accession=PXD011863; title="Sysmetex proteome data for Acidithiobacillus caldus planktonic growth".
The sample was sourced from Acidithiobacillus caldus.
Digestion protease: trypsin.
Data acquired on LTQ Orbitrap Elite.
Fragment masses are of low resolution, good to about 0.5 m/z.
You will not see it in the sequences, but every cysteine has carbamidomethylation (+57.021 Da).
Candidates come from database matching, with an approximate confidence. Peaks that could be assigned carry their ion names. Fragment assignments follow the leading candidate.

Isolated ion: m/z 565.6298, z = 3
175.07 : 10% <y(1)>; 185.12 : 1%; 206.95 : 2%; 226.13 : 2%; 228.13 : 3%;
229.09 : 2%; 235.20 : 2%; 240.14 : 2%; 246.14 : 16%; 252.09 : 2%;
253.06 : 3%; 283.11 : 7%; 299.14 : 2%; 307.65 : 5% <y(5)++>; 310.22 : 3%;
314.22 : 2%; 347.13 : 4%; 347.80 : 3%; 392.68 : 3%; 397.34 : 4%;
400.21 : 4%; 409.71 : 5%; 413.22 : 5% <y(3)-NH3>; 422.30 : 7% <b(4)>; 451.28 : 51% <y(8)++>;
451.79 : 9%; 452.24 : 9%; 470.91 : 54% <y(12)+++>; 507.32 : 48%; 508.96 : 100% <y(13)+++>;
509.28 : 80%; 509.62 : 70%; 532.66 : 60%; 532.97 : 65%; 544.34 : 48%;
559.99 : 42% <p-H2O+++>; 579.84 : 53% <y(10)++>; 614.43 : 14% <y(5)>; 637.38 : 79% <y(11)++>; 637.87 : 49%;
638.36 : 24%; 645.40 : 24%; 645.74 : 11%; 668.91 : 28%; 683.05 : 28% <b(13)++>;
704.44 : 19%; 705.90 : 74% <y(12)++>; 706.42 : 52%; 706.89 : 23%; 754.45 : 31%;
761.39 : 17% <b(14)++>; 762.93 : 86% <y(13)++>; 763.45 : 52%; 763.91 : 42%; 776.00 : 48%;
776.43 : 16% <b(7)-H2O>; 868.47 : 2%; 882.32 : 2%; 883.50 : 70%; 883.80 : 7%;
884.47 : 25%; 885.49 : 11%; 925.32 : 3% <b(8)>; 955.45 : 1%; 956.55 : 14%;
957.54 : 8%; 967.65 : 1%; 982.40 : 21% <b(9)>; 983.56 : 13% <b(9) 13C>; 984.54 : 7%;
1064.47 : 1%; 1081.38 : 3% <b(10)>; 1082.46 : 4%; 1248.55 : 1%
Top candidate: VANHDQEMGVAIVRR (99%)
Calculated mass: 1693.8682 Da
Precursor error: -0.4 ppm
Bond coverage: 10 of 14
Protein's organism: Acidithiobacillus caldus
Measured neutral mass: 1693.868 Da
Residues whose order the peaks leave open: V1-A2, Q6-E7, A11-V13